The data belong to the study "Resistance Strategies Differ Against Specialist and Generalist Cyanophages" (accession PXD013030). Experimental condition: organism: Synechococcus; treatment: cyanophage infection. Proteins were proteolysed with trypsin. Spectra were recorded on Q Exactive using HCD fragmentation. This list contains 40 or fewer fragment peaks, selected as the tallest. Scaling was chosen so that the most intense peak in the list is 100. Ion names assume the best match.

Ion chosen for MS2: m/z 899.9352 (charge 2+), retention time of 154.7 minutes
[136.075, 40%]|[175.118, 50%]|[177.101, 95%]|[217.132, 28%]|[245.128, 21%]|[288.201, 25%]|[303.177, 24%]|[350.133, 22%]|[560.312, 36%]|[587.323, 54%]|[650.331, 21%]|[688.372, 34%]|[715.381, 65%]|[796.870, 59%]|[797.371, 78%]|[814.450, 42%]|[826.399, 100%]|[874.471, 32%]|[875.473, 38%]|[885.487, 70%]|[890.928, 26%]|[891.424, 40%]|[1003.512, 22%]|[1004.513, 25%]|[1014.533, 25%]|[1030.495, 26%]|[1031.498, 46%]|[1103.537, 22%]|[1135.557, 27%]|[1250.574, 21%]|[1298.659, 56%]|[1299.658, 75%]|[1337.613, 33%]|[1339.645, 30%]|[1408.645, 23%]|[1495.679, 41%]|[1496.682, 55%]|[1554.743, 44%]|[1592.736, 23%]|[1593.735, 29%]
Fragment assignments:
mz,ion
175.118,y1 +R
303.177,y2 +Q
587.323,y5 +GNI
715.381,y6 +Q
814.450,y7 +V
885.487,y8 +A
1014.533,y9 +E
1339.645,y12 +N(-nh3)DL
1554.743,y14 +SQ
826.399,y15^2 +P
245.128,b2 +FP
217.132,a2
890.928,precursor-H2O^2
891.424,precursor-NH3^2
First choice: FPSQN(-nh3)DLEAVQGNIQR
Probability correct: 0.70
Also possible: none found